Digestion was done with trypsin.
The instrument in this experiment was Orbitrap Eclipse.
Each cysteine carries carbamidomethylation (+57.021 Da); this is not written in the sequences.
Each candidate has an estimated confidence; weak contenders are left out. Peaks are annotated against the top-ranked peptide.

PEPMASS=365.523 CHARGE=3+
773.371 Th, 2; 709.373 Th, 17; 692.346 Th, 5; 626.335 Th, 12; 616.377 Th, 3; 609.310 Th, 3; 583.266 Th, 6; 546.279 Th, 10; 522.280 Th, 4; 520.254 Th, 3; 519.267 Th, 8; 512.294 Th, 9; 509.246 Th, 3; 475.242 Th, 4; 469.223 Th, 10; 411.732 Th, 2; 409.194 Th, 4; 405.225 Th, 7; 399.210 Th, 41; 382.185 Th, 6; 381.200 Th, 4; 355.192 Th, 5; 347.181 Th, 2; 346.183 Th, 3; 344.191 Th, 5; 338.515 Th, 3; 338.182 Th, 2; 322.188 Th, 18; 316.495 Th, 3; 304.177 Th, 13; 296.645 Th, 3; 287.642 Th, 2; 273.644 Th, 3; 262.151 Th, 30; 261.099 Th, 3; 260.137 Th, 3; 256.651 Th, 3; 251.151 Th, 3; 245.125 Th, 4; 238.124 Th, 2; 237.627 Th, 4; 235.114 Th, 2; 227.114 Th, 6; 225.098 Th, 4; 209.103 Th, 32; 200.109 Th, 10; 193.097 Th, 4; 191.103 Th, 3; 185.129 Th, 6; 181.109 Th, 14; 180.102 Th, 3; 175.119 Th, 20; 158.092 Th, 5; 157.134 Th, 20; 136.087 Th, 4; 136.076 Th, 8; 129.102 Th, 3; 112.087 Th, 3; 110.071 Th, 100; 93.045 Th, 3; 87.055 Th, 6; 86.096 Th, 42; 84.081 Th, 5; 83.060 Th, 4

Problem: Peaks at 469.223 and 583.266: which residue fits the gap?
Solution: Delta = 114.043; match: asparagine (N) (residue mass 114.043).

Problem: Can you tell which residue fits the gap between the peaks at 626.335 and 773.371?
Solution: The match is methionine (M) with oxidation: gap 147.036, residue mass 147.035.

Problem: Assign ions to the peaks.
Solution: 175.119 -> y1 | 262.151 -> y2 | 399.210 -> y3 | 200.109 -> y3(2+) | 512.294 -> y4 | 256.651 -> y4(2+) | 626.335 -> y5 | 773.371 -> y6 | 209.103 -> b2 | 322.188 -> b3 | 469.223 -> b4 | 235.114 -> b4(2+) | 583.266 -> b5 | 158.092 -> y1-17 | 245.125 -> y2-17 | 381.200 -> y3-18 | 382.185 -> y3-17 | 191.103 -> y3-18(2+) | 609.310 -> y5-17 | 709.373 -> y6-64 | 304.177 -> b3-18 | 405.225 -> b4-64 | 519.267 -> b5-64 | 181.109 -> a2 | 344.191 -> precursor-64(3+) | 157.134 -> internal-AL-28 | 185.129 -> internal-AL | 225.098 -> internal-HS | 251.151 -> internal-LH | 338.182 -> internal-LHS | 86.096 -> L/I immonium | 87.055 -> N immonium | 110.071 -> H immonium | 112.087 -> R-17 immonium

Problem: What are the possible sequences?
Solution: HALM(ox)NLHSR
Certainty: 0.99
Could also be: n/a

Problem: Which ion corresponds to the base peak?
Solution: The ion at m/z 110.071 is H immonium, corresponding to the immonium ion of histidine.

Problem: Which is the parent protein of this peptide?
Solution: RNA recognition motif-containing protein (TGME49_290660, S8F3H0), residues 69 to 77.